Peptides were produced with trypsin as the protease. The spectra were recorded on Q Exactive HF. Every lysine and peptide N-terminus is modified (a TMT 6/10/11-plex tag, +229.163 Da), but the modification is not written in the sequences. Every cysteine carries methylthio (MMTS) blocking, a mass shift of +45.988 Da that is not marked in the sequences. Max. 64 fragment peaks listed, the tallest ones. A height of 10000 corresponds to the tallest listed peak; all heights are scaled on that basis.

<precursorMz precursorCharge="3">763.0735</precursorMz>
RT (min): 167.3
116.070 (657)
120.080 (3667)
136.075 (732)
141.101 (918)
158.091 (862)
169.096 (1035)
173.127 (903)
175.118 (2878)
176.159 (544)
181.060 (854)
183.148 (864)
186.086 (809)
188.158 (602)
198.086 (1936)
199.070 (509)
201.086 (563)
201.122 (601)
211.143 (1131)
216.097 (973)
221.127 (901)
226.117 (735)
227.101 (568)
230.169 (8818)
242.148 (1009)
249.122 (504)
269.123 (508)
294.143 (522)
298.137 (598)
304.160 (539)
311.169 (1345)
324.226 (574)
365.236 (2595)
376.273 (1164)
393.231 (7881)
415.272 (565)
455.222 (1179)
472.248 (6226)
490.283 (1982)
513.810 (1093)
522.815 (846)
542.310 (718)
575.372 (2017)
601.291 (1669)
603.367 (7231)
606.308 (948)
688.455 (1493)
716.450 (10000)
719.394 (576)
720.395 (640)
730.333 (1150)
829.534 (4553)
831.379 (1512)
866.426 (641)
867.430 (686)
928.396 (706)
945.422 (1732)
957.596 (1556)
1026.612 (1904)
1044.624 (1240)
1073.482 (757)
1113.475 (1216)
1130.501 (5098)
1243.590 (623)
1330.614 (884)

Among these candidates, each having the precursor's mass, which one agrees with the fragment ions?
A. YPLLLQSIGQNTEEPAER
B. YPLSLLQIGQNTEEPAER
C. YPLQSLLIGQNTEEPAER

A
Matched ions (b and y): 18 for A, 14 for B and 14 for C.

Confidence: very high
What each peak is:
716.450 → b4
230.169 → intact tag
393.231 → b1
603.367 → b3
472.248 → y4
1130.501 → y10
829.534 → b5
175.118 → y1
365.236 → a1
575.372 → a3
490.283 → b2
198.086 → internal-QS-H2O
1026.612 → b7-H2O
945.422 → y8
601.291 → y5
957.596 → b6
831.379 → y7
688.455 → a4
1044.624 → b7
1113.475 → y10-NH3
455.222 → y4-NH3
730.333 → y6
211.143 → internal-PL
169.096 → internal-PA
242.148 → internal-LQ
216.097 → internal-QS
141.101 → internal-PA-CO
173.127 → internal-SI-CO
1330.614 → y12
183.148 → internal-PL-CO
158.091 → y1-NH3
186.086 → internal-GQ
1073.482 → y9
136.075 → imm(Y)
928.396 → y8-NH3
1243.590 → y11
201.122 → internal-SI
298.137 → internal-EPA
324.226 → internal-PLL
227.101 → internal-EP
201.086 → internal-AE
304.160 → y2